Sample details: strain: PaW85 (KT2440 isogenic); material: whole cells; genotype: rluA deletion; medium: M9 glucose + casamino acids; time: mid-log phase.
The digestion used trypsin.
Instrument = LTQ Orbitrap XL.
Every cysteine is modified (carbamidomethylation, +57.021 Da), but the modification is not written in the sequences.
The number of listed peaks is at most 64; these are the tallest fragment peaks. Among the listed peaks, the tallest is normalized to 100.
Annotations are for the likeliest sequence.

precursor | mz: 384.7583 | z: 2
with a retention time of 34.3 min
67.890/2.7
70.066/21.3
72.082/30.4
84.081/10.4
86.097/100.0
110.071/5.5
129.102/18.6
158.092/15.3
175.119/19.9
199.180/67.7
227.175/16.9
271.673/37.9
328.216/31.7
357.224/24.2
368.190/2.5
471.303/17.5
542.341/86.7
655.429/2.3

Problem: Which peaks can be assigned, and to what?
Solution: 175.119 y1+, 471.303 y4+, 542.341 y5+, 271.673 y5++, 655.429 y6+, 328.216 y6++, 227.175 b2+, 158.092 y1-NH3+, 199.180 a2+, 70.066 immonium P, 84.081 immonium K-NH3, 86.097 immonium L/I

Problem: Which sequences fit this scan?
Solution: LLAAKPR (strong, 90%)

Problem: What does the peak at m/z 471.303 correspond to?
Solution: The annotation at m/z 471.303 is y4+, which stands for the last 4 residues (AKPR), charge 1+.

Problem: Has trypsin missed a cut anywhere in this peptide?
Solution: No missed cleavages.